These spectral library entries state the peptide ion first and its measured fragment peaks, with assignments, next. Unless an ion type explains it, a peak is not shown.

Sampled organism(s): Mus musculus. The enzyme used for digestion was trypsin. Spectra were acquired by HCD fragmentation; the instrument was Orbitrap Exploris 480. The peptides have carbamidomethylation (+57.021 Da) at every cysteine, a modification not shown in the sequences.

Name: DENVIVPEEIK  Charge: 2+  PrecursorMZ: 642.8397
129.102	13	y1-H2O+
147.113	10	y1+
169.134	8	internal-VP-CO
186.124	20	internal-NV-CO
197.129	6	internal-VP
214.119	10	internal-NV
217.082	23	a2+
245.077	43	b2+
260.197	7	y2+
356.145	14	internal-PEE
359.120	69	b3+
430.194	16	a4+
458.189	33	b4+
469.232	13	internal-PEEI
615.336	100	y5+
714.405	68	y6+
827.489	89	y7+
926.560	15	y8+
1040.601	9	y9+
Reliability: very strong

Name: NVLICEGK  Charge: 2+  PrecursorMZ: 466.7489
129.103	12	y1-H2O+
130.086	8	y1-NH3+
147.113	15	y1+
186.124	100	a2+
187.108	8	y2-NH3+
204.134	10	y2+
214.119	27	b2+
327.202	7	b3+
333.177	7	y3+
493.209	32	y4+
606.291	33	y5+
719.376	83	y6+
818.439	7	y7+
Reliability: very strong

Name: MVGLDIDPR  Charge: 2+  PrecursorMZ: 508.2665
171.113	6	internal-GL
175.119	13	y1+
203.122	54	a2+
231.117	15	b2+
255.145	5	y2-NH3+
272.172	100	y2+
288.138	11	b3+
615.317	7	y5+
785.416	47	y7+
884.481	6	y8+
Reliability: very strong